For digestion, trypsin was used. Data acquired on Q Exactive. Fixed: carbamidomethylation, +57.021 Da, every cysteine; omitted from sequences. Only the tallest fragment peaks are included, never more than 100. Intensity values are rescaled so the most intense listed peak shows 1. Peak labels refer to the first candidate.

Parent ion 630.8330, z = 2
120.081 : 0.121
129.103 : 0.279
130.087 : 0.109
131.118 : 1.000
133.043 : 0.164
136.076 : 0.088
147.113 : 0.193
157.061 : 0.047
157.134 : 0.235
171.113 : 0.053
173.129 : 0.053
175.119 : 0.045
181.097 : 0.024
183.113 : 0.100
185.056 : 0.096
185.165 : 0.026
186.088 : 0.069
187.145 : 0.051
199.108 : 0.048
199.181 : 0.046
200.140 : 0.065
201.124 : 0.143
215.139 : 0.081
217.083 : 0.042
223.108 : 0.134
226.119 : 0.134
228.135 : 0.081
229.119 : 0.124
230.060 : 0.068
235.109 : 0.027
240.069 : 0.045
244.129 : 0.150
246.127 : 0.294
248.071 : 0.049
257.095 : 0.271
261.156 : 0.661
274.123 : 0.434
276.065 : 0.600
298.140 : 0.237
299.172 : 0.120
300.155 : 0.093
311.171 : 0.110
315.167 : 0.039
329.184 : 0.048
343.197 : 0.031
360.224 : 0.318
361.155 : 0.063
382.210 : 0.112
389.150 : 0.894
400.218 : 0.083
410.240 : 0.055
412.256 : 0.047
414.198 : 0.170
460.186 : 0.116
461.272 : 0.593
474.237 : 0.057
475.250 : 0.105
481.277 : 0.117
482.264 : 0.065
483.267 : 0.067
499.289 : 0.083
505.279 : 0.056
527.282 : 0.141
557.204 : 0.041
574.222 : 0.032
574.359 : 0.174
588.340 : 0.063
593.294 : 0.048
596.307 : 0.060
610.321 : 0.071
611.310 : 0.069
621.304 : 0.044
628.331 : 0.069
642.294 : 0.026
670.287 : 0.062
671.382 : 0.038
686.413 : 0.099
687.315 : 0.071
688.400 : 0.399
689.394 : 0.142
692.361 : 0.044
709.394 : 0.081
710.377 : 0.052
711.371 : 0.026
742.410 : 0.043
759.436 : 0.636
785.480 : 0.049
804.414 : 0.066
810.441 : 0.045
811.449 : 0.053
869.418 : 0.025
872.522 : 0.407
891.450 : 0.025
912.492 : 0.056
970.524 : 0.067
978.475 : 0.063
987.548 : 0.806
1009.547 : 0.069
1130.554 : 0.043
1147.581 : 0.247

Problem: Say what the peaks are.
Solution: y1 +K at 147.11, y2 +N at 261.16, y3 +V at 360.22, y4 +T at 461.27, y5 +I at 574.36, y6 +N at 688.40, y7 +A at 759.44, y8 +L at 872.52, y9 +D at 987.55, y10 +C at 1147.58, b2 +LC at 274.12, b3 +D at 389.15, b6 +LAN at 687.32, y1-H2O at 129.10, y1-NH3 at 130.09, y2-NH3 at 244.13, y3-NH3 at 343.20, y7-NH3 at 742.41, y9-NH3 at 970.52, y10-NH3 at 1130.55, b6-NH3 at 670.29, a2 at 246.13, a3 at 361.16, internal TV-CO at 173.13, internal TV-H2O at 183.11, internal AN at 186.09, internal IT-CO at 187.15, internal NI-CO at 200.14, internal TV at 201.12, internal IT at 215.14, internal NI at 228.14, internal DL at 229.12, internal CD-CO at 248.07, internal CD at 276.07, internal LAN at 299.17, internal DLA at 300.16, internal NIT-H2O at 311.17, internal TVN at 315.17, internal NIT at 329.18, internal ANIT at 400.22, internal LANI at 412.26, internal DLAN at 414.20, internal CDLA at 460.19, C(cam) immonium at 133.04

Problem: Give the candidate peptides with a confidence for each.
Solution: LCDLANITVNK - 99%
Probable co-eluting peptide: KTITLEVESSDTIDNVK/3 at m/z 631.33, with y4 at 475.25, y5 at 588.34, b6 at 686.41, b7 at 785.48, y7 at 804.41, y9 at 978.48